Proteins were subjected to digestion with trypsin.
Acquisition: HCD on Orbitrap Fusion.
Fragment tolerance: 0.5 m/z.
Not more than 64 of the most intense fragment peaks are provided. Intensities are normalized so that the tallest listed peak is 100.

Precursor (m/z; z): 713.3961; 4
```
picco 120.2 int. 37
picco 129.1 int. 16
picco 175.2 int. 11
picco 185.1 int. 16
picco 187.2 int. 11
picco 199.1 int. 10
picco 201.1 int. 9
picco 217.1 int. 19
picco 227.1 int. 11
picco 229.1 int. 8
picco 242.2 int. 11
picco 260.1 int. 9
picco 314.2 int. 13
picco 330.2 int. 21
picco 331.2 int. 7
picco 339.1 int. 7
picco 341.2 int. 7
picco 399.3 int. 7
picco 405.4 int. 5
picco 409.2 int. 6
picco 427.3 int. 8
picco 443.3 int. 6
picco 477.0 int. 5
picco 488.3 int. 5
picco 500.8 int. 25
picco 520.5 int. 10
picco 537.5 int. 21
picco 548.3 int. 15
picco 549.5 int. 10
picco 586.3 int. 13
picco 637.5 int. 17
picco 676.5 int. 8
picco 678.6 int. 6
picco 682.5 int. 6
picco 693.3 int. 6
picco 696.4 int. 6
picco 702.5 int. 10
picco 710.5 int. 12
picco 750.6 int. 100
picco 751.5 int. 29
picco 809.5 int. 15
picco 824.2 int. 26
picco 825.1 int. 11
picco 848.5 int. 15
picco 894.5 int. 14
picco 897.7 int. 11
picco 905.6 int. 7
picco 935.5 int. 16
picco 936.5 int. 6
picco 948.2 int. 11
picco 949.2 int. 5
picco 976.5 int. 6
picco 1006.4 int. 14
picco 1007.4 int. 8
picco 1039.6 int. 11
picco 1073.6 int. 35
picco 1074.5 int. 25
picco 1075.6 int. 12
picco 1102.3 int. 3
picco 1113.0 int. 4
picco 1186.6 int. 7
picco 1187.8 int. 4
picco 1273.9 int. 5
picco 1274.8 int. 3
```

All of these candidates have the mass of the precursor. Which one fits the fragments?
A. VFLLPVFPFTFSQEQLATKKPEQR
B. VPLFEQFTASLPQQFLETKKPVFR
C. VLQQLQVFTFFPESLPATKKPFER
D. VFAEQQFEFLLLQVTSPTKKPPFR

C
Number of matched b and y ions: 4 for A, 5 for B, 21 for C and 6 for D.

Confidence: confident, 99%
Explained peaks:
- imm. F, 120.2
- y1, 175.2
- a2, 185.1
- b3, 341.2
- y13+++, 500.8
- y9++, 537.5
- y4, 548.3
- y11++, 637.5
- y5, 676.5
- b6, 710.5
- y13++, 750.6
- b7, 809.5
- y14++ or b14-H2O++, 824.2
- y15++, 897.7
- y7, 905.6
- y16++, 948.2
- y8, 976.5
- b9-H2O, 1039.6
- y9, 1073.6
- y9 13C, 1074.5
- y11, 1273.9
- y11 13C, 1274.8